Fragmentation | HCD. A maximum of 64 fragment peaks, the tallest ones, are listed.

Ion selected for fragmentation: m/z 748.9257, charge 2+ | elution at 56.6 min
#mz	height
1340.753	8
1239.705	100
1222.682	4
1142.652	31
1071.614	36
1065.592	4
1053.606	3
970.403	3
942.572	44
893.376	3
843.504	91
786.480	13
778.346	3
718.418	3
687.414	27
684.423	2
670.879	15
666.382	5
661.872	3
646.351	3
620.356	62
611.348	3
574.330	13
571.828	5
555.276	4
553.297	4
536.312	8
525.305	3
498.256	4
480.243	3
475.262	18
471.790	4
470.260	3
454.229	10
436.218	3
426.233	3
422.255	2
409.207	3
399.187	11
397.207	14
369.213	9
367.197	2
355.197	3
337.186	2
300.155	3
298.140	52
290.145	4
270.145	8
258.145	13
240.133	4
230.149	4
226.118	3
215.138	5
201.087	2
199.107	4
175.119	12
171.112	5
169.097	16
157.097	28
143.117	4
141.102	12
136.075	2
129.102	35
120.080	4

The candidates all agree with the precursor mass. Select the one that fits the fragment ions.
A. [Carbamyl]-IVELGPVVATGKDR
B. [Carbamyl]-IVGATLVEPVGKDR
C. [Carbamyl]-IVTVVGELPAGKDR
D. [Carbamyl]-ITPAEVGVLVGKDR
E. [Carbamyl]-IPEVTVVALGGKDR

D fits best. Match counts for b and y ions: 7 for A, 8 for B, 7 for C, 24 for D and 7 for E.

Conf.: almost certain, 99%
Assigned peaks:
ion	m/z
y1	175.119
y2	290.145
y4	475.262
y5	574.330
y6	687.414
y7	786.480
y8	843.504
y8²⁺	422.255
y9	942.572
y9²⁺	471.790
y10	1071.614
y10²⁺	536.312
y11	1142.652
y11²⁺	571.828
y12	1239.705
y12²⁺	620.356
y13	1340.753
y13²⁺	670.879
b1	157.097
b2	258.145
b3	355.197
b4	426.233
b5	555.276
b13²⁺	661.872
y10-H2O	1053.606
y12-NH3	1222.682
y12-H2O²⁺	611.348
b2-H2O	240.133
b3-H2O	337.186
a1	129.102
a2	230.149
int PA-CO	141.102
int PA	169.097
int TP-CO	171.112
int TP	199.107
int AE	201.087
int TPA	270.145
int PAE	298.140
int AEV	300.155
int PAEV	397.207
int TPAE	399.187
int PAEVG	454.229
int PAEVGV	553.297